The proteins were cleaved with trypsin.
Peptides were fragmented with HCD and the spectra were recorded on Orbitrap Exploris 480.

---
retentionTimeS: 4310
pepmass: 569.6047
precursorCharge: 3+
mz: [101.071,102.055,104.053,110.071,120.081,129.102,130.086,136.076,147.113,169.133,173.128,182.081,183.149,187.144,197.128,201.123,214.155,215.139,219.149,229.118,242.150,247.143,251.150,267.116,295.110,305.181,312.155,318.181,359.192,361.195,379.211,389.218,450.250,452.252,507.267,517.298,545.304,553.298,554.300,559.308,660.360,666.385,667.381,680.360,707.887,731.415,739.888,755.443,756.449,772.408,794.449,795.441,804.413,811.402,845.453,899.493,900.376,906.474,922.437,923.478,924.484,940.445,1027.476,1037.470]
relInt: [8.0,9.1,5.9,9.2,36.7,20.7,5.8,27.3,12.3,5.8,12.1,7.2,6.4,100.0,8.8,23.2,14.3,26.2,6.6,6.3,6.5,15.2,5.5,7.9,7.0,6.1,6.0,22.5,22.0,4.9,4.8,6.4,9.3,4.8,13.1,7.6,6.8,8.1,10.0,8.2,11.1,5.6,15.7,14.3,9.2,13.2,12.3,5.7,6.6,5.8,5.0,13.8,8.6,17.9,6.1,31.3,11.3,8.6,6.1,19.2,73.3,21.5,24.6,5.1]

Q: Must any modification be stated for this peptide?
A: No, none.

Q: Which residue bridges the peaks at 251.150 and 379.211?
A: It works out to 128.061, which fits glutamine (Q) (residue mass 128.059).

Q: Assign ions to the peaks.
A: 101.071: immonium Q | 110.071: immonium H | 120.081: immonium F | 129.102: y1-H2O | 130.086: y1-NH3 | 136.076: immonium Y | 147.113: y1 | 251.150: b2 | 359.192: y3 | 361.195: b3-H2O | 379.211: b3 | 507.267: b4 | 559.308: y5 | 660.360: y6 | 900.376: b7 | 922.437: y8 | 1037.470: y9

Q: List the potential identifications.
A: HLQQYDDFTSLPDK (confident)
Likely interfering peptide: TIEQLTFASK [z=2] - 215.139: b2 | 305.181: y3 | 452.252: y4 | 553.298: y5 | 666.385: y6 | 923.478: y8